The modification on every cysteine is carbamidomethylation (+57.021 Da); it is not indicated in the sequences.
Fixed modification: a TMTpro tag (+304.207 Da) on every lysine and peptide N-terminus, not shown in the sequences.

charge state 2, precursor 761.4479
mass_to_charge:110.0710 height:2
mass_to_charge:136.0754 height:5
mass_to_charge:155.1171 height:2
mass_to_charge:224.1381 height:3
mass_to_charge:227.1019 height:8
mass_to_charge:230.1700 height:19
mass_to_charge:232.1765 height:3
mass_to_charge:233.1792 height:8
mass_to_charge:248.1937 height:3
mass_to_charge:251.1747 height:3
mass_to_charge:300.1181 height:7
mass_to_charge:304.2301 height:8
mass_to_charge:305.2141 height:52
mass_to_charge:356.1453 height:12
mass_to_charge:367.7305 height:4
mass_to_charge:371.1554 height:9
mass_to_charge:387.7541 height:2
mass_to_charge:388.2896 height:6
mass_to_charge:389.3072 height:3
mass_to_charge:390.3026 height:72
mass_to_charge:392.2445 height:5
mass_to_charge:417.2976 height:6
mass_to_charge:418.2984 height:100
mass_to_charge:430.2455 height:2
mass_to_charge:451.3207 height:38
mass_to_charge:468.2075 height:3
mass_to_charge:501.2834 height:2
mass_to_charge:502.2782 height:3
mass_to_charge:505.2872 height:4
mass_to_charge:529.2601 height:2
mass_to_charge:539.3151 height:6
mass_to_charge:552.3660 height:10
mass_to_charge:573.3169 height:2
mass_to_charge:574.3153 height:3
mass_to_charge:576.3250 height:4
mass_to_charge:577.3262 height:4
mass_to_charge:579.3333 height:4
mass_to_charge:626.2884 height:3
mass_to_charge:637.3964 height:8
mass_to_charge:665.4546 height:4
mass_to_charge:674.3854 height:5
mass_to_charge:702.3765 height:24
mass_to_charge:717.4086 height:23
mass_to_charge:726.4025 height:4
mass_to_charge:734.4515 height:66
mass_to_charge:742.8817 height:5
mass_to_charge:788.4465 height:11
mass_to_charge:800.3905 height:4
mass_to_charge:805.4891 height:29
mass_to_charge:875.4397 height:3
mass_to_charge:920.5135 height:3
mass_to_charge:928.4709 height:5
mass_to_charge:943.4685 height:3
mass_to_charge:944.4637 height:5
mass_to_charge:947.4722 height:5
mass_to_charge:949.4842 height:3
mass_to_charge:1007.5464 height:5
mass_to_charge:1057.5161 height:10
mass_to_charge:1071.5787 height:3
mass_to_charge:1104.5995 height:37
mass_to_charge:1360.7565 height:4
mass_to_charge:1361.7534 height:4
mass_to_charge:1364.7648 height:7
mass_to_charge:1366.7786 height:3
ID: IPSDAPWK
How sure: 99%
Mods: only the fixed ones; Molecular formula: C59[13C]14H114N12[15N]4O18; Theoretical neutral mass: 1520.8848 Da; Precursor mass error: -2.3 ppm; Matched intensity: 65%; Protein match: Amine oxidase [flavin-containing] B (MAOB, P27338); Protein's organism: Homo sapiens; Measured neutral mass: 1520.881 Da; Termini: one end was not made by the enzyme
Peak identities:
300.12  internal-PSD
305.21  intact tag
371.16  internal-PSDA
390.30  a1
418.30  b1
451.32  y1
468.21  internal-PSDAP
637.40  y2
717.41  b4
734.45  y3
788.45  b5
805.49  y4
920.51  y5
1007.55  y6
1071.58  b7
1104.60  y7

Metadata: Sample from Homo sapiens. Experimental condition: run type: fraction series; material: spinal cord tissue; extract: high-pH reversed-phase peptide fraction; fraction: 06. The sample was digested using trypsin. Instrument: Orbitrap Astral, HCD.